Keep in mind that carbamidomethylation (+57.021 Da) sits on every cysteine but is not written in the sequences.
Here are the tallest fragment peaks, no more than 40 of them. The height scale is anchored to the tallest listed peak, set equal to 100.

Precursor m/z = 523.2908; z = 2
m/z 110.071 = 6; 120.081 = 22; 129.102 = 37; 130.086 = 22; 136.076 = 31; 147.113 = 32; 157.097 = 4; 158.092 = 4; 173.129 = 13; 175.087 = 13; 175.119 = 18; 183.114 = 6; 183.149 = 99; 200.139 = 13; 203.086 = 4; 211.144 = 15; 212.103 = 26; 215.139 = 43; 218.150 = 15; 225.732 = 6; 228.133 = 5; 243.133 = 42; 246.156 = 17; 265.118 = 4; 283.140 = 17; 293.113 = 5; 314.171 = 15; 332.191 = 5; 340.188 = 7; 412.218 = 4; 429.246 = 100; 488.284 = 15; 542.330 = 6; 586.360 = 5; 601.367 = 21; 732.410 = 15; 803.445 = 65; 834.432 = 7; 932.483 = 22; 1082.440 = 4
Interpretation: LEAMLLEAR
Estimated probability: 99%
Competing matches: none in contention
Mods: none
Molecular formula: C45H80N12O14S
Precursor mass error: +3.1 ppm
Bond coverage: 7 of 8
Protein match: ER membrane protein complex subunit 2 (LOC101267847, A0A3Q7ENJ6)
Position in protein: 63-71
Residues the ladder does not order: L6-E7
Fragment assignments: 175.119 is y1; 246.156 is y2; 488.284 is y4; 601.367 is y5; 732.410 is y6; 803.445 is y7; 932.483 is y8; 243.133 is b2; 314.171 is b3; 158.092 is y1-NH3; 215.139 is a2

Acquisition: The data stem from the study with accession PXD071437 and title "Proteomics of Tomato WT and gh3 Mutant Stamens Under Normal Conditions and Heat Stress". This one is from Solanum lycopersicum. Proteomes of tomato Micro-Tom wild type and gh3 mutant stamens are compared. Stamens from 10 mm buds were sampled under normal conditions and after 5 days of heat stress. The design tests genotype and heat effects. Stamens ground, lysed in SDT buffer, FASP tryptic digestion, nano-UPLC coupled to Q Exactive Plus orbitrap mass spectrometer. Experimental condition: strain: Micro-Tom; material: stamens from 10 mm floral buds. Enzyme: trypsin.